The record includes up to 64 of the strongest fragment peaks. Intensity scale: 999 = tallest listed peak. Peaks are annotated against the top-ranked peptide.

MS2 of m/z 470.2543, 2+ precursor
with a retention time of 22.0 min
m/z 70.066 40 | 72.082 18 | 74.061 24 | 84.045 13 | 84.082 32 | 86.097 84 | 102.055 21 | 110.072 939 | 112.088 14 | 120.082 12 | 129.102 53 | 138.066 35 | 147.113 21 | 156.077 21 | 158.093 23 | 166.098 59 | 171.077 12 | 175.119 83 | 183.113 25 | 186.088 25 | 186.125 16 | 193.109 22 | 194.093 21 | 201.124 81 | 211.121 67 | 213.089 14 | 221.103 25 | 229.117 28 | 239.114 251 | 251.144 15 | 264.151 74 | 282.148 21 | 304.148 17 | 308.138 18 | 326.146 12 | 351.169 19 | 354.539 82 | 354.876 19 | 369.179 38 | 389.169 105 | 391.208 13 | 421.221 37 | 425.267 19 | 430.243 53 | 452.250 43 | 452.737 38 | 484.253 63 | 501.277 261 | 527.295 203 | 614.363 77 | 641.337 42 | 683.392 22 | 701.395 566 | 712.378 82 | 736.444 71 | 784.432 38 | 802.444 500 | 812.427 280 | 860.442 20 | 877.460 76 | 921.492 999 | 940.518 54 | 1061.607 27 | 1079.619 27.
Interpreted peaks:
imm. P 70.066
imm. T 74.061
imm. L/I 86.097
imm. H 110.072
imm. R-NH3 112.088
y1-NH3 158.093
y1 175.119
int(SL-H2O) 183.113
int(SL) 201.124
a2 211.121
b2-H2O 221.103
b2 239.114
y5(2+) 251.144
b3-H2O 308.138
b3 326.146
b4-H2O 421.221
y5-NH3 484.253
y5 501.277
y6 614.363
y7-H2O 683.392
y7 701.395
y8-H2O 784.432
y8 802.444
Candidates:
* HTSLPASAR	99%
Monoisotopic mass: 938.4934 Da
Error: +0.7 ppm
Cleavages seen: 5 of 8
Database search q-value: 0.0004
Protein's organism: Homo sapiens
Observed mass: 938.494 Da
Order not shown by the fragments: P5-A8

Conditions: Species: Homo sapiens. Sample details: extract: MHC class I immunoprecipitated peptides. These are peptides measured without any protease digest. Instrument = orbitrap.